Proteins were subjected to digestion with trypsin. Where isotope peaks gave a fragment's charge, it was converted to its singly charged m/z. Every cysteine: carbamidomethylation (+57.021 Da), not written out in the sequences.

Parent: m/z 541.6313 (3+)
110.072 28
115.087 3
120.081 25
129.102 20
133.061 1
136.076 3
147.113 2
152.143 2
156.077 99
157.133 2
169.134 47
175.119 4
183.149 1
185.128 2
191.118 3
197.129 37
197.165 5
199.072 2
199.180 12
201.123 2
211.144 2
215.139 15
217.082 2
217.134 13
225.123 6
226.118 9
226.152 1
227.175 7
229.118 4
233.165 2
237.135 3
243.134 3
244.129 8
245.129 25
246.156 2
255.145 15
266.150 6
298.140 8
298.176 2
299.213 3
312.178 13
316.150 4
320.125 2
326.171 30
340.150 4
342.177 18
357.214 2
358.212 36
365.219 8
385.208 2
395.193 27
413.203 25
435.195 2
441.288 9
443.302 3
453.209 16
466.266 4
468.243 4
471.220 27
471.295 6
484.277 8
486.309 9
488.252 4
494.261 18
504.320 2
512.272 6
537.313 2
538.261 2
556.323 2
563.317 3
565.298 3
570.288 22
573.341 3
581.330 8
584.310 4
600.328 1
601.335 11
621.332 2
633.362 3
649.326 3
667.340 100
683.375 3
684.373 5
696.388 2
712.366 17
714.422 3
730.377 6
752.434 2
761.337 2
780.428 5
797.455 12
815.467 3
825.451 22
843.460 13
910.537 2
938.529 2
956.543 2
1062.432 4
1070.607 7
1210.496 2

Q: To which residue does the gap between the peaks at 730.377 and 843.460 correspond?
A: The residue matching the gap of 113.083 is leucine or isoleucine (L/I), residue mass 113.084.

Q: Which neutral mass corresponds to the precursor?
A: It comes to 1621.872 Da, via (m/z − 1.00728) × 3.

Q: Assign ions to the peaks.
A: y1 at 156.08; y2 at 255.15; y3 at 342.18; y4 at 471.22; y5 at 570.29; y6 at 667.34; y7 at 780.43; y11^2+ at 633.36; b2 at 243.13; b6 at 730.38; b7 at 843.46; b8 at 956.54; y2-H2O at 237.14; y4-H2O at 453.21; y6-H2O at 649.33; b2-H2O at 225.12; b3-H2O at 340.15; b4-H2O at 468.24; b5-H2O at 565.30; b6-H2O at 712.37; b7-H2O at 825.45; b8-H2O at 938.53; a2 at 215.14; a7 at 815.47; int. PV-CO at 169.13; int. LP-CO at 183.15; int. PV at 197.13; int. ES-H2O at 199.07; int. LL-CO at 199.18; int. LD-CO at 201.12; int. LP at 211.14; int. ES at 217.08; int. PF-CO at 217.13; int. LL at 227.18; int. LD at 229.12; int. DK at 244.13; int. PF at 245.13; int. VES-H2O at 298.14; int. VES at 316.15; int. PVE at 326.17; int. LDK at 357.21; int. PFL at 358.21; int. PVES at 413.20; int. PFLL at 471.30; int. KPFL at 486.31; int. DKPF at 488.25; int. PVESV at 512.27; imm(H) at 110.07; imm(F) at 120.08

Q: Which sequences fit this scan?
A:
  ELDKPFLLPVESVH (0.99)